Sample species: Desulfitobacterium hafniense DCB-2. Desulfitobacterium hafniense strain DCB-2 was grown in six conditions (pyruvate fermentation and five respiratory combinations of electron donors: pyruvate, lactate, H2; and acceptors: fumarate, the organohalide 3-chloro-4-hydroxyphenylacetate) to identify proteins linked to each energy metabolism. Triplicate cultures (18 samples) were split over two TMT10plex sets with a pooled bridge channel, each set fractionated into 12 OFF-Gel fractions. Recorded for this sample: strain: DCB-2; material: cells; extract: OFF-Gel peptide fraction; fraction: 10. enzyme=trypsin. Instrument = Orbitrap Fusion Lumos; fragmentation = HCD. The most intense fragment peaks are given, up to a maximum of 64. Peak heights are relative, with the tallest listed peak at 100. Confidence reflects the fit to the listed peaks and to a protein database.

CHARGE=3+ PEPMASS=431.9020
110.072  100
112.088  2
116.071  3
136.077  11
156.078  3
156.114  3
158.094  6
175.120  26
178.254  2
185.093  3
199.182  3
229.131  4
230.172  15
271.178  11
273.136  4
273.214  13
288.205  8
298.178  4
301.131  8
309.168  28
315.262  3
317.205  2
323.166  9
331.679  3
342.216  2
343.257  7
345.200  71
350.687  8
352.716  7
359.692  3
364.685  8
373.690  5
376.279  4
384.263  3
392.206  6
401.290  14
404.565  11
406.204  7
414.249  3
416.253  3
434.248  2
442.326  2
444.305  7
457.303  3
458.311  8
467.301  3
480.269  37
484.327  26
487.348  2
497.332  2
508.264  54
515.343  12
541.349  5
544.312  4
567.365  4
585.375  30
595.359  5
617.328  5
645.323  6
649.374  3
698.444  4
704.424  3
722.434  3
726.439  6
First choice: [TMT6plex]-DYHTM[Oxidation]LLR (99%)
Explained intensity: 69%
Bond coverage: 7 of 7
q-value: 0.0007
Source protein: Prokaryotic membrane lipoprotein lipid attachment site profile (Dhaf_2095, B8FRZ3)
Neutral mass: 1292.684 Da
Residues the ladder does not order: none
Ions assigned: 175.120 = y1; 288.205 = y2; 401.290 = y3; 649.374 = y5; 345.200 = b1; 508.264 = b2; 645.323 = b3; 323.166 = b3^2; 373.690 = b4^2; 158.094 = y1-NH3; 271.178 = y2-NH3; 384.263 = y3-NH3; 484.327 = y4-CH4SO; 585.375 = y5-CH4SO; 722.434 = y6-CH4SO; 364.685 = b4-H2O^2; 317.205 = a1; 480.269 = a2; 617.328 = a3; 273.136 = int YH-CO; 301.131 = int YH; 110.072 = imm H; 112.088 = imm R-NH3; 136.077 = imm Y; 230.172 = intact tag